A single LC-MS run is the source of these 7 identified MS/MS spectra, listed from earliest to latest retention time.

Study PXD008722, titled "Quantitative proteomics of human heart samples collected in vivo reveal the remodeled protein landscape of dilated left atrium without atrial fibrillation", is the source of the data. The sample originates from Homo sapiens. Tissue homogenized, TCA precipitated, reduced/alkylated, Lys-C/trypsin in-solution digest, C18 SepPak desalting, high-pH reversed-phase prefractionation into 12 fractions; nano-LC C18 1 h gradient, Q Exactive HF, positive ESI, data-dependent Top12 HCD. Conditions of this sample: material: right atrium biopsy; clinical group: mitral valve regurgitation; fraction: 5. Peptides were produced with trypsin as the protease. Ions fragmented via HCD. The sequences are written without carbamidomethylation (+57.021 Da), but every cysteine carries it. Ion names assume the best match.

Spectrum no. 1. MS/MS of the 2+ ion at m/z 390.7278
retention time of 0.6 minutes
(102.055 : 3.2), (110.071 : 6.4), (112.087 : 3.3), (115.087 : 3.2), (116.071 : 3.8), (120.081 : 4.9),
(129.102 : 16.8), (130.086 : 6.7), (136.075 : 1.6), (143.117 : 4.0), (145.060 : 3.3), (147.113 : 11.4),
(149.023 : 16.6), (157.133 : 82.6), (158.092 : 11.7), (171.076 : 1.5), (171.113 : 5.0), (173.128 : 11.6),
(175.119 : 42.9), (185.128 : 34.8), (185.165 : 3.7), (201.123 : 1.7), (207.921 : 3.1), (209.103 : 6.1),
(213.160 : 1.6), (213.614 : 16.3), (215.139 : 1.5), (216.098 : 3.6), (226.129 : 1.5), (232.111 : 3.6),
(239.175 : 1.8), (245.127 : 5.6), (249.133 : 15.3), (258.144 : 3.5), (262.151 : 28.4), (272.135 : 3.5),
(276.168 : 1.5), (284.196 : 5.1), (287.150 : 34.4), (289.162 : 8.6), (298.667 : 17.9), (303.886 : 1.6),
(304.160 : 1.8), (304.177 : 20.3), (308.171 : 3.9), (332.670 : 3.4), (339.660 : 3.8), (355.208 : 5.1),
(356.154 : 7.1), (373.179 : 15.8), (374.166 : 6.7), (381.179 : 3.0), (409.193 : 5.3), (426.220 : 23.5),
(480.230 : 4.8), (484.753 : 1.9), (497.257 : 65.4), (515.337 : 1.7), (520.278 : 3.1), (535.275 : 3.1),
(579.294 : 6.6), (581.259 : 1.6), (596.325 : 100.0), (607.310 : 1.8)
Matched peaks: y1 175.119, y2 289.162, y3 426.220, y4 497.257, y4 2+ 249.133, y5 596.325, y5 2+ 298.667, y6 2+ 355.208, b2 185.128, b3 284.196, y1-NH3 158.092, y2-NH3 272.135, y3-NH3 409.193, y4-NH3 480.230, y5-NH3 579.294, a2 157.133, internal VA-CO 143.117, internal VA 171.113, internal IV-CO 185.165, internal AH 209.103, internal IV 213.160, internal VAH 308.171, H immonium 110.071, R-NH3 immonium 112.087
Possible identities:
1. AIVAHNR, firm, 99%
Mass error: +1.1 ppm | Source protein: Platelet endothelial cell adhesion molecule (PECAM1, P16284)

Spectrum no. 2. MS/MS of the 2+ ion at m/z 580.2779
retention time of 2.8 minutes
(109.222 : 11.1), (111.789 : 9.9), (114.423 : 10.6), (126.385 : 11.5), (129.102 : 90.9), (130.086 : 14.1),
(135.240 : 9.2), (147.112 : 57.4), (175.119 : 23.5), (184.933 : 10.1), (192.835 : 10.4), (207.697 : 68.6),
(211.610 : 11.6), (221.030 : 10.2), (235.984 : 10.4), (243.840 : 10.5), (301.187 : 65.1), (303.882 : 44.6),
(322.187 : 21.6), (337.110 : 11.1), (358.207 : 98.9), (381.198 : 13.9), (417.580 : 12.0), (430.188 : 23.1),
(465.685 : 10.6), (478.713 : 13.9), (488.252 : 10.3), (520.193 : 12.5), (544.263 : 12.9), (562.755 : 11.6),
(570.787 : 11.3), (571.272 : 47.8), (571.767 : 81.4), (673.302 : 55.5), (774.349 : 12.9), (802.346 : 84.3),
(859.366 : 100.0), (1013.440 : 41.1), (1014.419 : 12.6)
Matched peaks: y1 147.112, y3 301.187, y4 358.207, b3 381.198, b4 544.263, b5 673.302, b6 802.346, b7 859.366, b7 2+ 430.188, b8 2+ 478.713, b9 1013.440, y1-H2O 129.102, y1-NH3 130.086, a6 774.349, precursor-H2O 2+ 571.272, precursor-NH3 2+ 571.767
Possible identities:
1. RSHYEEGPGK, firm, 99%
Mass error: -0.5 ppm | Source protein: Cytochrome c oxidase subunit 7C, mitochondrial (COX7C, P15954)

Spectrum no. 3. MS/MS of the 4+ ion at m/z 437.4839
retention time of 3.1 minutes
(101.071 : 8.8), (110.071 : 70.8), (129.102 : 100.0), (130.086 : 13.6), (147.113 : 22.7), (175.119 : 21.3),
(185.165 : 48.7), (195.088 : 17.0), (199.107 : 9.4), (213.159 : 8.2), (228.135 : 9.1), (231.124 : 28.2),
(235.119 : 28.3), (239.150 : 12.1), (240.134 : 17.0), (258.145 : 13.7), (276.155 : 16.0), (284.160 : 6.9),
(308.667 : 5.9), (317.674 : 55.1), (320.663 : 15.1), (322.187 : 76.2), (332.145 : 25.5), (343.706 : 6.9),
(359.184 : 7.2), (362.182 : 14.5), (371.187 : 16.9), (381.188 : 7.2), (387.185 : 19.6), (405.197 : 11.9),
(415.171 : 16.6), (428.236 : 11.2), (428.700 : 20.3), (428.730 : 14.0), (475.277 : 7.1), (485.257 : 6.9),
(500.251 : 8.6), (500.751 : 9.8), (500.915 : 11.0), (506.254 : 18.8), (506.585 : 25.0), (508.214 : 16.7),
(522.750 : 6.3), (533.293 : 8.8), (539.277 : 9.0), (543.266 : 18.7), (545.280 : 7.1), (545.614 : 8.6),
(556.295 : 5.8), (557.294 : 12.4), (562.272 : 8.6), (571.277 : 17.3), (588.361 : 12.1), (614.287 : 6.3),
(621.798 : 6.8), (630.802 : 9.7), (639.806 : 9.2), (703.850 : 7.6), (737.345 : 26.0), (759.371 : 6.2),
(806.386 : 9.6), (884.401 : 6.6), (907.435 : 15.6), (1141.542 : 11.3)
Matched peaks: y1 147.113, y2 276.155, y3 405.197, y4 533.293, y5 2+ 317.674, y7 806.386, y8 907.435, y9 2+ 522.750, y10 1141.542, y10 2+ 571.277, y10 3+ 381.188, y11 2+ 639.806, y12 2+ 703.850, y14 3+ 545.280, b2 213.159, b10 2+ 557.294, y1-H2O 129.102, y1-NH3 130.086, y2-H2O 258.145, y3-H2O 387.185, y5-H2O 2+ 308.667, y10-H2O 2+ 562.272, y11-H2O 2+ 630.802, y13-NH3 2+ 759.371, b5-H2O 588.361, b6-NH3 2+ 343.706, a2 185.165, internal PHTGD 508.214, Q immonium 101.071, H immonium 110.071, y14 3+ isotope 545.614
Possible identities:
1. IVQKHPHTGDTKEEK, firm, 99%
Mass error: +0.3 ppm | Source protein: Death-associated protein 1 (DAP, P51397)

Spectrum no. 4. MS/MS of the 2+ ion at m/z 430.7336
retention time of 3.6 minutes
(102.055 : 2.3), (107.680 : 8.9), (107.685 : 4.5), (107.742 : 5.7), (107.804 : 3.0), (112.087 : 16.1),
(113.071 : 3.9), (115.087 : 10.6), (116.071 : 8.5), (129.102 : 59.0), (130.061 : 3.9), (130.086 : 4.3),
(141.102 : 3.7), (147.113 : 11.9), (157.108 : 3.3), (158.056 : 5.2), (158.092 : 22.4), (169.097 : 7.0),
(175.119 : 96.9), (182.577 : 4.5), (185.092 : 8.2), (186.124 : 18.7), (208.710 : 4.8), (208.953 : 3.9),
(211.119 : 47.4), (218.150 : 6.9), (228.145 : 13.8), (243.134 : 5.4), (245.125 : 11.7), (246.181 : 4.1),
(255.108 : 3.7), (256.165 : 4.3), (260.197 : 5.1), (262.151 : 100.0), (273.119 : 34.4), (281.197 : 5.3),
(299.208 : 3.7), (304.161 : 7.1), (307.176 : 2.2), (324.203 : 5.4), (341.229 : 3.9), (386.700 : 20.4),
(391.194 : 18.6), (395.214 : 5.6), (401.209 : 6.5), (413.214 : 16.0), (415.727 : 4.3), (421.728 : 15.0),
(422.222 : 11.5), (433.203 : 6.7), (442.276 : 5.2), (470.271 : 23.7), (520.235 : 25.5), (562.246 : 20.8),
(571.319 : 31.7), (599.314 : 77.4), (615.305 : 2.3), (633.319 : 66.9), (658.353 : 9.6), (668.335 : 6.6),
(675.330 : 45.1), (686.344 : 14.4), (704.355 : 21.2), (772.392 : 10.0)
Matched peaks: y1 175.119, y2 262.151, y3 391.194, y4 520.235, y5 633.319, y6 2+ 395.214, b2 228.145, b3 341.229, b4 470.271, b5 599.314, b6 686.344, y1-H2O 157.108, y1-NH3 158.092, y2-NH3 245.125, y5-H2O 615.305, y6-NH3 772.392, y6-NH3 2+ 386.700, b2-NH3 211.119, b3-NH3 324.203, b6-H2O 668.335, a4 442.276, a5 571.319, a6 658.353, precursor-H2O 2+ 421.728, precursor-NH3 2+ 422.222, internal LE 243.134, E immonium 102.055, R-NH3 immonium 112.087
Possible identities:
1. ARLEESR, firm, 99%
Mass error: +1.7 ppm

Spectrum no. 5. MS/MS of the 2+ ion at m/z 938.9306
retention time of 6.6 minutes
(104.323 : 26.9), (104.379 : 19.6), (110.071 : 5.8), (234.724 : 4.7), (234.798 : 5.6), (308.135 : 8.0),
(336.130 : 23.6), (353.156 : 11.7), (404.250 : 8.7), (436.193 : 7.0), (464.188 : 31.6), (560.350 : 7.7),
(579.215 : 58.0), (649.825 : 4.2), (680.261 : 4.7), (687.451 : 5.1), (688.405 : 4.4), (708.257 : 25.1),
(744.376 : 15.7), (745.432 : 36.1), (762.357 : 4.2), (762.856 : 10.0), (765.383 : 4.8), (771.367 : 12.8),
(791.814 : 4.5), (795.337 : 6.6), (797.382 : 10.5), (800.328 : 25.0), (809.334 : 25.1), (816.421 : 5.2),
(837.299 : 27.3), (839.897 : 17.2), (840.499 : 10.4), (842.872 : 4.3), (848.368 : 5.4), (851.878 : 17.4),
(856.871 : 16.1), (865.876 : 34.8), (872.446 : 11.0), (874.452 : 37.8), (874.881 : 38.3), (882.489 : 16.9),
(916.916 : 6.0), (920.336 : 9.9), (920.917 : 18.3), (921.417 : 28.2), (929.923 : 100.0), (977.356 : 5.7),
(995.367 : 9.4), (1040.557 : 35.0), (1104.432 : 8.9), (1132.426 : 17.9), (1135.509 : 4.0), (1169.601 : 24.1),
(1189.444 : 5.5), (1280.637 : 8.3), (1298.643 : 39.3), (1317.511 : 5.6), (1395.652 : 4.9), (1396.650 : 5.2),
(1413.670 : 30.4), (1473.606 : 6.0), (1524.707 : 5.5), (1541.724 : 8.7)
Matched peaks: y4 404.250, y5 560.350, y6 688.405, y7 745.432, y8 882.489, y10 1040.557, y11 1169.601, y12 1298.643, y12 2+ 649.825, y13 1413.670, y14 1541.724, y14 2+ 771.367, y15 2+ 839.897, b3 336.130, b4 464.188, b5 579.215, b6 708.257, b7 837.299, b9 995.367, b10 1132.426, b11 1189.444, b12 1317.511, b13 1473.606, b15 2+ 809.334, b16 2+ 865.876, y12-H2O 1280.637, y13-H2O 1395.652, y13-NH3 1396.650, y14-NH3 1524.707, y14-H2O 2+ 762.357, y14-NH3 2+ 762.856, b8-H2O 920.336, b9-H2O 977.356, b15-H2O 2+ 800.328, b16-H2O 2+ 856.871, a3 308.135, a4 436.193, a6 680.261, a10 1104.432, precursor-H2O 2+ 929.923, internal SHQ 353.156, H immonium 110.071
Possible identities:
1. (pyro)-QSHQDEETGHGQRGSIK, firm, 99%
Mass error: +0.4 ppm | Source protein: Sarcoplasmic reticulum histidine-rich calcium-binding protein (HRC, P23327)

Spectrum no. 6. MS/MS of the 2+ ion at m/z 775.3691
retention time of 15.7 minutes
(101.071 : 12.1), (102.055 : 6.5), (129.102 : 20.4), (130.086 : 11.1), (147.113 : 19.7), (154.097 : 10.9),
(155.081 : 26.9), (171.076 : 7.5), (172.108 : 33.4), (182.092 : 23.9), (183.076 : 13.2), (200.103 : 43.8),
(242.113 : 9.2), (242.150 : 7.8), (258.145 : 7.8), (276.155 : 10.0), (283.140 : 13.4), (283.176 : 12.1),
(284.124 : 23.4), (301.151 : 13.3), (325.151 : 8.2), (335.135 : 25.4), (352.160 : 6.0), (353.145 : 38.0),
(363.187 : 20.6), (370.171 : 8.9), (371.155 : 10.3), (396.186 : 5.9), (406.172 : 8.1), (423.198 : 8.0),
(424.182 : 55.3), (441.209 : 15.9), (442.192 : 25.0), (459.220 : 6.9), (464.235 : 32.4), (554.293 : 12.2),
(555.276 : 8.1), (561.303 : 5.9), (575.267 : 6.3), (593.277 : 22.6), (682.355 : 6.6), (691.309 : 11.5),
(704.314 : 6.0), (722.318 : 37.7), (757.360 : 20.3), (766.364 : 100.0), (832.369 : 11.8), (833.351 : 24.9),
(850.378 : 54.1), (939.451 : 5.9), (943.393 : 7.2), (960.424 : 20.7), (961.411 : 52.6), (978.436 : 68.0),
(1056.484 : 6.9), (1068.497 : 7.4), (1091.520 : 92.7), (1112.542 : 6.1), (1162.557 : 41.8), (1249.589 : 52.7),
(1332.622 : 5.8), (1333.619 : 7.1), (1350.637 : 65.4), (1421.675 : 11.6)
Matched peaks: y1 147.113, y2 276.155, y3 363.187, y4 464.235, y5 593.277, y6 722.318, y7 850.378, y8 978.436, y9 1091.520, y10 1162.557, y11 1249.589, y12 1350.637, y13 1421.675, b2 200.103, b3 301.151, b5 459.220, y1-H2O 129.102, y1-NH3 130.086, y2-H2O 258.145, y5-H2O 575.267, y6-H2O 704.314, y7-H2O 832.369, y7-NH3 833.351, y8-H2O 960.424, y8-NH3 961.411, y12-H2O 1332.622, y12-NH3 1333.619, b2-H2O 182.092, b2-NH3 183.076, b3-H2O 283.140, b3-NH3 284.124, b4-H2O 370.171, b4-NH3 371.155, b5-H2O 441.209, b5-NH3 442.192, b6-H2O 554.293, b6-NH3 555.276, b7-H2O 682.355, b9-H2O 939.451, b10-H2O 1068.497, a1 101.071, a2 172.108, precursor-H2O 2+ 766.364, internal LQ 242.150, E immonium 102.055
Possible identities:
1. QATSALQQEETSEK, firm, 99%
Mass error: -2.0 ppm | Source protein: Myomesin-1 (MYOM1, P52179)

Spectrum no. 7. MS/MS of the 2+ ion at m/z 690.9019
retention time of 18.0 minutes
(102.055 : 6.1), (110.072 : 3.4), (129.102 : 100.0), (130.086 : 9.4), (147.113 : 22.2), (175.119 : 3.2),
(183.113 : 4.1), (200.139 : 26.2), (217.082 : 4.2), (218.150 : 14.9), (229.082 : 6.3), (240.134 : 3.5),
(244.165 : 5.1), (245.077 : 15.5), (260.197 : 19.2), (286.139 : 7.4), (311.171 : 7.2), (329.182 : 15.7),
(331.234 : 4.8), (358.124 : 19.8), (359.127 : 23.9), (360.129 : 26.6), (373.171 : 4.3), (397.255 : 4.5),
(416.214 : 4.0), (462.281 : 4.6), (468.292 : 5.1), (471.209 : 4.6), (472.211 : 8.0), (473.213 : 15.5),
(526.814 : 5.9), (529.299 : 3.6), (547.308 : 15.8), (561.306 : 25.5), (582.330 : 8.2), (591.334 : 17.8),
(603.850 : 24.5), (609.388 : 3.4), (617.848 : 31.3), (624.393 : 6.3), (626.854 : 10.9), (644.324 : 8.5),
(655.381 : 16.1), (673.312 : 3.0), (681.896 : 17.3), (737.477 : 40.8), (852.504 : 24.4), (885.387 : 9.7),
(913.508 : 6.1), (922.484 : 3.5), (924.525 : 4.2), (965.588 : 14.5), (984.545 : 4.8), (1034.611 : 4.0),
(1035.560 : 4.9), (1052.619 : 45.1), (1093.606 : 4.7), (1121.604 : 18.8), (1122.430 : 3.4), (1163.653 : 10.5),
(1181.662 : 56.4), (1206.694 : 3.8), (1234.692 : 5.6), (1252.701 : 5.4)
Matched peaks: y1 147.113, y2 260.197, y3 397.255, y4 468.292, y5 624.393, y6 737.477, y7 852.504, y8 965.588, y9 1052.619, y9 2+ 526.814, y10 1181.662, y10 2+ 591.334, y11 2+ 655.381, b2 200.139, b3 329.182, b4 416.214, b5 529.299, b6 644.324, b8 913.508, b9 984.545, b10 1121.604, b10 2+ 561.306, b11 1234.692, b11 2+ 617.848, y1-H2O 129.102, y1-NH3 130.086, y9-H2O 1034.611, y10-H2O 1163.653, y10-H2O 2+ 582.330, b2-NH3 183.113, b3-H2O 311.171, a10 1093.606, a11 1206.694, precursor-H2O 2+ 681.896, internal ES 217.082, E immonium 102.055, H immonium 110.072
Possible identities:
1. AKESLDLRAHLK, firm, 99%
Mass error: +0.5 ppm | Source protein: Troponin I, cardiac muscle (TNNI3, P19429)